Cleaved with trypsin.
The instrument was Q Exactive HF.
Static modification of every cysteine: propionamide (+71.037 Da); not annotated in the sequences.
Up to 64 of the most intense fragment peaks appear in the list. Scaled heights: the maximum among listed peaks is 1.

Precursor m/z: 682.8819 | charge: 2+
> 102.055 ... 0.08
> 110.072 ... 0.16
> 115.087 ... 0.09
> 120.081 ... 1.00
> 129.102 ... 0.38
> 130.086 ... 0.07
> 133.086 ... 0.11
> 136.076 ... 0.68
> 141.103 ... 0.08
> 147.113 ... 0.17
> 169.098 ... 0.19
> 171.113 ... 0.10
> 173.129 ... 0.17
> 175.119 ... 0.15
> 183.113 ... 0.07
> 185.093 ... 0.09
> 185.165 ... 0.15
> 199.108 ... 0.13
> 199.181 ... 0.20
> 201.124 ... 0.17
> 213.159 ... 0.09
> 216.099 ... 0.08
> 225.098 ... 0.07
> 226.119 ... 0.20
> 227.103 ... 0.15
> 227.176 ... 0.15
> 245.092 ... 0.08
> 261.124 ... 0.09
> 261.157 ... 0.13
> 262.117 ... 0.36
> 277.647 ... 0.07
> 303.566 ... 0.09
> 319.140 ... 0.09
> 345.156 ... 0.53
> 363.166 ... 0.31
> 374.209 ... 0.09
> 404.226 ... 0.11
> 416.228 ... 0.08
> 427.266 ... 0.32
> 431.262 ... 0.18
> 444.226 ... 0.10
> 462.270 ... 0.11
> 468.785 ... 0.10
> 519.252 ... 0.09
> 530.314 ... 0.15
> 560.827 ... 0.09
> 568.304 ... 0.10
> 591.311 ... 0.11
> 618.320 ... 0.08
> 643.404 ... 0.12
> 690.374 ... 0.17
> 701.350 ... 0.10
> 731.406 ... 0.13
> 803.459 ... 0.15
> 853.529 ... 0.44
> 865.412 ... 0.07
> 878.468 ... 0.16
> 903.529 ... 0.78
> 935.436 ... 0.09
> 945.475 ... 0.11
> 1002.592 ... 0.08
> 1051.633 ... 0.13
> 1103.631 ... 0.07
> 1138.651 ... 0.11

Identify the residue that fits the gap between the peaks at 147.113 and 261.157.
The step is 114.044; asparagine (N) has residue mass 114.043 and matches it.

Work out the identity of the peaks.
147.113 = y1 | 261.157 = y2 | 431.262 = y4 | 643.404 = y6 | 903.529 = y8 | 1002.592 = y9 | 1103.631 = y10 | 262.117 = b2 | 363.166 = b3 | 129.102 = y1-H2O | 130.086 = y1-NH3 | 245.092 = b2-NH3 | 345.156 = b3-H2O | 444.226 = b4-H2O | 171.113 = internal GI | 173.129 = internal TV-CO | 183.113 = internal TV-H2O | 185.165 = internal IV-CO | 201.124 = internal TV | 213.159 = internal IV | 216.099 = internal NT | 261.124 = internal PY | 374.209 = internal PYI | 120.081 = imm. F | 136.076 = imm. Y

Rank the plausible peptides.
FNTVPYIVGINK
P(correct): 99%
Runners-up: none found